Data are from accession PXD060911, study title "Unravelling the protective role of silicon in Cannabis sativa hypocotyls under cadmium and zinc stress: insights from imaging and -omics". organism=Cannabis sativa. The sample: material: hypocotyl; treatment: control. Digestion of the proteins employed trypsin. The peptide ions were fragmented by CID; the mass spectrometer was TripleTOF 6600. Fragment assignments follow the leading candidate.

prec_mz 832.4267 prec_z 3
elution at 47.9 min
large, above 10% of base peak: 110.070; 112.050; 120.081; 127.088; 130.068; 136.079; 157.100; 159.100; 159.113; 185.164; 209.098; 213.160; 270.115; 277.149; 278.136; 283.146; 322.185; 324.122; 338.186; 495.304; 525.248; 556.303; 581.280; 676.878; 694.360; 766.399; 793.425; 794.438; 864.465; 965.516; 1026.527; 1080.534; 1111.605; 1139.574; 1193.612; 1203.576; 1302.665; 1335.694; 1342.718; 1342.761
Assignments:
338.186: y2+
581.280: y5+
694.360: y6+
793.425: y7+
864.465: y8+
965.516: y9+
1080.534: y10+
1193.612: y11+
157.100: b2+
1026.527: b12+
1139.574: b13+
1302.665: b14+
1111.605: a13+
185.164: int VL-CO
213.160: int VL
136.079: imm. Y
794.438: y7+ isotope
Potential peptides: {"VGSVGDRPSGGGLYLDTAVLGADYR": 0.90}
Mods: none
Elemental formula: C108H171N31O37
Error: +5.2 ppm
Bonds covered: 11 of 24
Observed mass: 2494.258 Da
Order not shown by the fragments: V1-G2, S3-G12, G21-D23, Y24-R25